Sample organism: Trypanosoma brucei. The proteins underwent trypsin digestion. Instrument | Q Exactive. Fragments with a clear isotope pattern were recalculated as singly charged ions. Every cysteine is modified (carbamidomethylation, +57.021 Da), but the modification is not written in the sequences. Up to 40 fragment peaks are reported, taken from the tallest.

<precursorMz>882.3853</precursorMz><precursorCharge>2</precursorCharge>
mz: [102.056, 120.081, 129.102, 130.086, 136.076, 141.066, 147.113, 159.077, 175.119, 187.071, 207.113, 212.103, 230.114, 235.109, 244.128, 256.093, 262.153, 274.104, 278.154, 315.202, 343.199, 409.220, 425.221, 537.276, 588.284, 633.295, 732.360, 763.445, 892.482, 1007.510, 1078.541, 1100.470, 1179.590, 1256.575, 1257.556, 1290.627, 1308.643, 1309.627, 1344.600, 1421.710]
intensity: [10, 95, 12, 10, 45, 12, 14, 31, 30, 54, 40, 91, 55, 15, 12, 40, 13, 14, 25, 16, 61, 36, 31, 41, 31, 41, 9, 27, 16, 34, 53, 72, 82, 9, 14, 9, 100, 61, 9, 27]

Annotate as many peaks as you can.
ion	m/z
y1	147.113
y2	278.154
y3	425.221
y4	588.284
y8	1100.470
y10	1256.575
b2	187.071
b3	274.104
y1-H2O	129.102
y1-NH3	130.086
b3-H2O	256.093
a2	159.077
internal SGV	244.128
immonium F	120.081
immonium Y	136.076

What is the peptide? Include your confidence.
DASFSGVSFYDYFMK
How sure: 0.99

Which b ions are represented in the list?
b2 and b3.

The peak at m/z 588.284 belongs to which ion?
m/z 588.284, ion y4, the last 4 residues (YFMK), charge 1+.